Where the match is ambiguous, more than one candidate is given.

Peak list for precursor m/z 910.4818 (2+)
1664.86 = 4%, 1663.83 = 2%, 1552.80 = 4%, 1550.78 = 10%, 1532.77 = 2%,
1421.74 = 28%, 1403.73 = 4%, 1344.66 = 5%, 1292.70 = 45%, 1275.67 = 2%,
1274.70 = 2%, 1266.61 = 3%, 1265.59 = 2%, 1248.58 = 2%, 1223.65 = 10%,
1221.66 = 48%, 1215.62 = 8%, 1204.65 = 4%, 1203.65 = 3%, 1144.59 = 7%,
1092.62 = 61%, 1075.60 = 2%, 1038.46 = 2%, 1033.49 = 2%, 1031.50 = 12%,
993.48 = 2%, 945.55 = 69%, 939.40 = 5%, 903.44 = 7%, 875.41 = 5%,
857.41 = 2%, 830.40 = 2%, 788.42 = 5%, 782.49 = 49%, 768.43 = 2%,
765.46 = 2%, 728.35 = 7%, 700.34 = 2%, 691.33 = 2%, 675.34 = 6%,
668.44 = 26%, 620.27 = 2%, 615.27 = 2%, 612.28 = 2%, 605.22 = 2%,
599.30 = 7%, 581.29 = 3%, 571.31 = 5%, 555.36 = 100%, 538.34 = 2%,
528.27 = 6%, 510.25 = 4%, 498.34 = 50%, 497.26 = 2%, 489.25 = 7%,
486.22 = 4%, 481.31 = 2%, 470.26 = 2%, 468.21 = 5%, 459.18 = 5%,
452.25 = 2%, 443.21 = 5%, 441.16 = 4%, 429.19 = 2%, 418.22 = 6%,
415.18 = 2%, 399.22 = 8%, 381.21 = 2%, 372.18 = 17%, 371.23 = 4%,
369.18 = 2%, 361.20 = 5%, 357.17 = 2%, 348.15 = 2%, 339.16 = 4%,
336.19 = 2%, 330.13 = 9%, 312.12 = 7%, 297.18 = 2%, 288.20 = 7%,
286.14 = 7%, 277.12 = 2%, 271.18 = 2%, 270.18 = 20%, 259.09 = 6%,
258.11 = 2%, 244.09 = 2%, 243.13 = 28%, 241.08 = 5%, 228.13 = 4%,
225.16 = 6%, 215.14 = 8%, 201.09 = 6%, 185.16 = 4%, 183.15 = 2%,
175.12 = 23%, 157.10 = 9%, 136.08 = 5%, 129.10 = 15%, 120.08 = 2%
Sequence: GVLEEAEFYNIGPLIR (0.99)
Calculated monoisotopic mass: 1818.9516 Da | Error: -1.4 ppm | Share of listed intensity explained: 81% | Cleavages seen: 13 of 15 | Protein match: BTB/POZ domain-containing protein KCTD17 (KCTD17, Q8N5Z5) | Residues: 100-115 | Neutral mass: 1818.949 Da
What each peak is: 120.08 F immonium; 129.10 a(2); 136.08 Y immonium; 157.10 b(2); 175.12 y(1); 201.09 int EA; 215.14 int LE-CO; 228.13 int NI; 241.08 int EE-H2O; 243.13 int LE; 259.09 int EE; 270.18 b(3); 271.18 y(2)-NH3; 277.12 int EF; 288.20 y(2); 312.12 int EEA-H2O; 330.13 int EEA; 348.15 int AEF; 371.23 a(4); 372.18 int LEE; 381.21 b(4)-H2O; 399.22 b(4); 443.21 int LEEA; 481.31 y(4)-NH3; 498.34 y(4); 510.25 b(5)-H2O; 528.27 b(5); 538.34 y(5)-NH3; 555.36 y(5); 571.31 a(6); 581.29 b(6)-H2O; 599.30 b(6); 668.44 y(6); 728.35 b(7); 765.46 y(7)-NH3; 782.49 y(7); 857.41 b(8)-H2O; 875.41 b(8); 945.55 y(8); 1075.60 y(9)-NH3; 1092.62 y(9); 1203.65 y(10)-H2O; 1204.65 y(10)-H2O M+1; 1221.66 y(10); 1248.58 b(11)-NH3; 1275.67 y(11)-NH3; 1292.70 y(11); 1403.73 y(12)-H2O; 1421.74 y(12); 1532.77 b(14); 1550.78 y(13)

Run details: Organism(s): Homo sapiens. Fragmentation used: HCD.